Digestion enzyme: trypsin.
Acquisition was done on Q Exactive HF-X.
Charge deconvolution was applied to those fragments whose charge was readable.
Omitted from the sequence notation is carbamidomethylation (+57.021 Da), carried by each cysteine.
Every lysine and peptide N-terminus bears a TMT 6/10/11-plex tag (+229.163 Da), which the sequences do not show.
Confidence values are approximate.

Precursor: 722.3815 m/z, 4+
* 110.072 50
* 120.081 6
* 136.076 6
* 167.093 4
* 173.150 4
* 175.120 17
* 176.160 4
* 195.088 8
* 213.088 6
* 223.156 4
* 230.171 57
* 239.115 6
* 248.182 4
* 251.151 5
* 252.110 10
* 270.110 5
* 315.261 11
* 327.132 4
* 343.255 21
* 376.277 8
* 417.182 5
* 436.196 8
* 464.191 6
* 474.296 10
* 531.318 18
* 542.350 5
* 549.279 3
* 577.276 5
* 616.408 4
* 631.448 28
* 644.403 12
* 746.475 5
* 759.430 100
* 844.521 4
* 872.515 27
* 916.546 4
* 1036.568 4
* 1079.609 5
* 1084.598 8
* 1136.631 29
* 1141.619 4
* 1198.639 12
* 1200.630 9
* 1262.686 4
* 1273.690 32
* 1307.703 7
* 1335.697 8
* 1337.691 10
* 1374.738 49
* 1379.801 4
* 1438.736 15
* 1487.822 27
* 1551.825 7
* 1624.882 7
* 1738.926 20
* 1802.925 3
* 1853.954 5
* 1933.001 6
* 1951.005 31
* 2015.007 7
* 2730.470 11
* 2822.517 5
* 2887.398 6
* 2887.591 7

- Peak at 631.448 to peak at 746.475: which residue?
  The difference is 115.027, which corresponds to aspartate (D), residue mass 115.027.

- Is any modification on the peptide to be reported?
  Yes, it is modified: oxidation on M17.

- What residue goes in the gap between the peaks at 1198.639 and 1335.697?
  The peaks are 137.058 apart, matching histidine (H) with residue mass 137.059.

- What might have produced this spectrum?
  IMGLDLPDGGHLTHGYM[Oxidation]SDVKR (99%)

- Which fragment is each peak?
  - b5, 759.430
- whole tag, 230.171
- Imm-H, 110.072
- y10-CH4SO, 1374.738
- y9-CH4SO, 1273.690
- y16-CH4SO, 1951.005
- y8-CH4SO, 1136.631
- y3, 631.448
- y11-CH4SO, 1487.822
- b6, 872.515
- b1, 343.255
- y14-CH4SO, 1738.926
- b3, 531.318
- y1, 175.120
- y10, 1438.736
- b4, 644.403
- b10, 1198.639
- a1, 315.261
- y9, 1337.691
- GGH internal, 252.110
- b2, 474.296
- y8, 1200.630
- GH internal, 195.088
- b8, 1084.598
- b11, 1335.697
- a11, 1307.703
- y16, 2015.007
- y11, 1551.825
- y12-CH4SO, 1624.882
- PDGGH internal, 464.191
- PD internal, 213.088
- TH internal, 239.115
- Imm-Y, 136.076
- HL internal, 251.151
- y15-CH4SO, 1853.954
- MGLD internal, 417.182
- PDG internal, 270.110
- y4, 746.475
- y7-CH4SO, 1079.609
- PDGGHL internal, 577.276
- y6-CH4SO, 916.546
- HL-CO internal, 223.156
- a4, 616.408
- GH-CO internal, 167.093
- PDGG internal, 327.132
- b9, 1141.619
- a6, 844.521
- y14, 1802.925

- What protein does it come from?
  Serine hydroxymethyltransferase, mitochondrial (SHMT2, P34897), residues 161 to 182.

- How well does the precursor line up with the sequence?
  By calculation the m/z is 722.3806, which means an error of +1.2 ppm.

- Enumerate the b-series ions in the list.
  b1, b2, b3, b4, b5, b6, b8, b9, b10 and b11.